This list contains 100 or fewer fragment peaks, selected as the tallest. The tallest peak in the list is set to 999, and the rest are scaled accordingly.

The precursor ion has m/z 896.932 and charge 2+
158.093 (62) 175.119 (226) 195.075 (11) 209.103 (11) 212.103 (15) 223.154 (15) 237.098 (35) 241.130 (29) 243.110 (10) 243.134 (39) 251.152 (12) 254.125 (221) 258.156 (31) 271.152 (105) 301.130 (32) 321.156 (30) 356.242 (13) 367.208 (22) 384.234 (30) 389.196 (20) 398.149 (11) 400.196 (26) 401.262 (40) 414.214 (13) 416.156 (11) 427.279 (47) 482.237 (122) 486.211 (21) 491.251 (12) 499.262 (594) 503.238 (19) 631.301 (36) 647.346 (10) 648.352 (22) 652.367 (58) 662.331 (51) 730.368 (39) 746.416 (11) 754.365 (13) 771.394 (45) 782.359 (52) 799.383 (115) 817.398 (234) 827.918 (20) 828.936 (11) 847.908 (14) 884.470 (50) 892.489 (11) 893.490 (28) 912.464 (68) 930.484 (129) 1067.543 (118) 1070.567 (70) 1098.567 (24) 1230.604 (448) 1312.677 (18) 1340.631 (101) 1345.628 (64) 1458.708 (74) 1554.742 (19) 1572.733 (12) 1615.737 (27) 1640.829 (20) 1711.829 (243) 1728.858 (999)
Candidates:
- NRLDYHISVQNM[+15.9949]MR: 0.60
- NRLDYHISVQNMM[+15.9949]R: 0.40
The site of the modification is ambiguous.
Organism: Mus musculus | Observed mass: 1791.849 Da
Labelled peaks, taking the likeliest candidate: 499.262 (b(4)) | 1230.604 (y(10)-CH4SO) | 817.398 (y(7)-CH4SO) | 175.119 (y(1)) | 254.125 (b(2)-NH3) | 930.484 (y(8)-CH4SO) | 482.237 (b(4)-NH3) | 1067.543 (y(9)-CH4SO) | 799.383 (b(6)) | 271.152 (b(2)) | 1458.708 (y(12)-CH4SO) | 1070.567 (a(9)) | 912.464 (b(7)) | 1345.628 (y(11)-CH4SO) | 158.093 (y(1)-NH3) | 782.359 (b(6)-NH3) | 662.331 (b(5)) | 884.470 (a(7)) | 771.394 (a(6)) | 730.368 (y(6)-CH4SO) | 631.301 (y(5)-CH4SO) | 384.234 (b(3)) | 1098.567 (b(9)) | 367.208 (b(3)-NH3) | 389.196 (y(3)-CH4SO) | 503.238 (y(4)-CH4SO) | 1554.742 (b(13)-CH4SO) | 414.214 (internal YHI) | 356.242 (a(3)) | 491.251 (b(8)-H2O²⁺) | 416.156 (internal DYH)

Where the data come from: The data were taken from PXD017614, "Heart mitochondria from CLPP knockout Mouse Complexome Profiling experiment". Source species: Mus musculus. Recorded for this sample: material: heart mitochondria; extract: digitonin, BN-PAGE gel slices. Protein cleavage by trypsin. Measurements were performed with Q Exactive as the instrument. Peaks come from MaxQuant's processed lists, in which most multiply charged fragments are given as 1+.